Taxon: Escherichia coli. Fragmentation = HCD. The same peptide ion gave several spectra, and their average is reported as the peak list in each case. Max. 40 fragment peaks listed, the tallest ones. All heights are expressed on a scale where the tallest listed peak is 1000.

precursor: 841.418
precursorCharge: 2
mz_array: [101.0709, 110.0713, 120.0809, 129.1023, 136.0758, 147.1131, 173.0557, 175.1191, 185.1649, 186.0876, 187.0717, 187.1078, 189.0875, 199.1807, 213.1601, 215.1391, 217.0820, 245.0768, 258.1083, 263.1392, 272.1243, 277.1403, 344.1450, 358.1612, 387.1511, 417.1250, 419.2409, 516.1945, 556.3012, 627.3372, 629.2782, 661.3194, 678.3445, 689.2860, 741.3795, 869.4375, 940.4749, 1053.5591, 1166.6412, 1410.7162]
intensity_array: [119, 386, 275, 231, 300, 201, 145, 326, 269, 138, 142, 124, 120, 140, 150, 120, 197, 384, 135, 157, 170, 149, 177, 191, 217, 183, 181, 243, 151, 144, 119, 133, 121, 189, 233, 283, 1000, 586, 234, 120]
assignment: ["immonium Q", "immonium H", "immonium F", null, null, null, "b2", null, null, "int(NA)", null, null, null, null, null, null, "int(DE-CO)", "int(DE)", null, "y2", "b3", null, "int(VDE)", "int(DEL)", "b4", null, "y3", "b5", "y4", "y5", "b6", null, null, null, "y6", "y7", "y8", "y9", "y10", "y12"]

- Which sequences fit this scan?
  GDVDELIAQNAHRPF
Conf.: secure, 99%
Not ruled out: -

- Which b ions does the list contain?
  b2, b3, b4, b5 and b6.

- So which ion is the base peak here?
  m/z 940.4749 is y8: the last 8 residues (AQNAHRPF), charge 1+.